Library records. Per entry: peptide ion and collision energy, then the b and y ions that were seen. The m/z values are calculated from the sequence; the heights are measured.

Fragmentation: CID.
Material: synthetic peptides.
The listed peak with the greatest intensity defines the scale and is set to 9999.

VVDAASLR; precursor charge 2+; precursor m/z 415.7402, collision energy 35
175.119/200 y1
199.144/3401 b2
288.203/300 y2
314.171/800 b3
366.206/100 y7(2+)
375.235/1100 y3
385.208/800 b4
446.272/1400 y4
456.245/500 b5
517.309/1000 y5
543.277/100 b6
632.336/9999 y6
656.361/100 b7
731.405/300 y7

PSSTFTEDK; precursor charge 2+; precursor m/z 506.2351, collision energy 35
147.113/300 y1
185.092/1899 b2
262.140/3000 y2
272.124/300 b3
320.153/100 y5(2+)
373.172/800 b4
391.182/500 y3
457.709/100 y8(2+)
492.230/2099 y4
520.240/300 b5
621.288/400 b6
639.298/2099 y5
740.346/1999 y6
750.330/1400 b7
827.378/9999 y7
865.357/1500 b8
914.410/6298 y8

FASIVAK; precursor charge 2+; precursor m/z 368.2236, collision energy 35
147.113/200 y1
218.150/300 y2
219.113/3999 b2
306.145/300 b3
317.218/400 y3
430.302/400 y4
517.334/9999 y5
518.297/2099 b5
588.372/1700 y6
589.334/500 b6

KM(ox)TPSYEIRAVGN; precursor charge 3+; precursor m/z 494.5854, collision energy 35
190.082/800 y2
289.151/100 y3
360.188/200 y4
362.670/100 b6(2+)
379.711/200 y7(2+)
427.192/500 b7(2+)
461.243/100 y8(2+)
483.734/400 b8(2+)
516.289/400 y5
561.784/400 b9(2+)
597.303/700 b10(2+)
603.809/200 y11(2+)
629.373/400 y6
646.837/9999 b11(2+)
675.348/2199 b12(2+)
758.416/200 y7
853.376/100 b7

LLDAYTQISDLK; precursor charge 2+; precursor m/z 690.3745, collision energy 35
227.175/1034 b2
260.197/1379 y2
342.202/2069 b3
375.224/2413 y3
413.239/1379 b4
462.256/3447 y4
484.258/690 y8(2+)
575.340/2069 y5
576.303/3103 b5
577.290/1034 y10(2+)
633.832/690 y11(2+)
677.350/1034 b6
703.398/1723 y6
804.446/8622 y7
805.409/4138 b7
918.493/2413 b8
967.509/5864 y8
1005.525/1723 b9
1038.547/2413 y9
1120.552/1379 b10
1153.573/9999 y10
1233.636/1034 b11

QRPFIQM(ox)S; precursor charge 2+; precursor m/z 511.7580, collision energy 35
253.085/2500 y2
285.167/5200 b2
381.144/3000 y3
382.220/700 b3
385.719/700 b6(2+)
447.729/500 y7(2+)
459.237/9999 b7(2+)
494.228/9999 y4
529.288/800 b4
642.372/4099 b5
738.349/8500 y6
770.431/3401 b6
894.450/100 y7

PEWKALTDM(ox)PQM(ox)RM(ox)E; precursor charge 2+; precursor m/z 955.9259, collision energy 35
413.182/1111 b3
541.277/2221 b4
612.314/2221 b5
725.398/3332 b6
749.839/1111 y12(2+)
808.882/3332 b13(2+)
823.344/6664 y6
826.446/3332 b7
842.878/9999 y13(2+)
882.399/5556 b14(2+)
907.400/3332 y14(2+)
941.473/9999 b8
970.379/8886 y7
1085.406/2221 y8
1088.508/3332 b9
1186.454/3332 y9
1299.538/3332 y10
1370.575/3332 y11

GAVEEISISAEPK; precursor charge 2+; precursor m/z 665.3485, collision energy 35
228.134/300 b3
244.166/4599 y2
357.177/700 b4
373.208/3798 y3
444.245/3999 y4
486.219/1600 b5
487.264/300 y9(2+)
531.277/9999 y5
551.785/600 y10(2+)
599.304/5400 b6
601.319/2099 y11(2+)
636.838/1200 y12(2+)
644.361/3401 y6
686.336/2099 b7
731.393/9701 y7
799.420/3501 b8
844.477/4599 y8
886.452/2199 b9
957.489/2600 b10
973.520/3200 y9
1086.531/7699 b11
1102.563/2300 y10
1183.584/400 b12
1201.631/200 y11